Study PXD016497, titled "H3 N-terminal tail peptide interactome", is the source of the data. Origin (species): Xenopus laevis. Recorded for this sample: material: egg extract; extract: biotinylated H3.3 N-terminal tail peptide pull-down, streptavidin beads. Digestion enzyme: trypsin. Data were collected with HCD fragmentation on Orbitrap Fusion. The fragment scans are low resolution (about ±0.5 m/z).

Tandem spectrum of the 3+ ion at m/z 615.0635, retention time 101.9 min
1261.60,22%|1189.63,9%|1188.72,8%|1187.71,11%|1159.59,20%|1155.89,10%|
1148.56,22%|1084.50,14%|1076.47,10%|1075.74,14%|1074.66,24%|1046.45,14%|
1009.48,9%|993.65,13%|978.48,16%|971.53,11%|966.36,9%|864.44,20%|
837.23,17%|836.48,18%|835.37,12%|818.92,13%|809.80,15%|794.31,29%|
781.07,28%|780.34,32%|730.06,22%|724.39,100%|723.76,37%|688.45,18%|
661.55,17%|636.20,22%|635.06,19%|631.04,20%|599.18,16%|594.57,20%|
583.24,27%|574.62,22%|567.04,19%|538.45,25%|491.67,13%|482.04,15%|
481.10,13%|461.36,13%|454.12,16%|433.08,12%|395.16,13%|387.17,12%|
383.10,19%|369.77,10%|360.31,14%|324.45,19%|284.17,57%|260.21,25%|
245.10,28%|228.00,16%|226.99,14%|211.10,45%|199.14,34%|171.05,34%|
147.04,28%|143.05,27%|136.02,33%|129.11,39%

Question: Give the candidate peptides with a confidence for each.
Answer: {"GLLLPSRLPDVVPLILK": 0.99}

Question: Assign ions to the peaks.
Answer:
129.11	y1-H2O
143.05	a2
147.04	y1
171.05	b2
199.14	b4^2
260.21	y2
284.17	b3
583.24	y5
631.04	b12^2
724.39	y13^2
780.34	y14^2
993.65	y9

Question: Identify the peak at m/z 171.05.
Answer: mz=171.05; ion=b2; description=the first 2 residues (GL), charge 1+

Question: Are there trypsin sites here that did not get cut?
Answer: 1 found, after R7.

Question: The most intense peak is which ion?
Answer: The peak at m/z 724.39 comes from y13^2, that is, the last 13 residues (PSRLPDVVPLILK), charge 2+.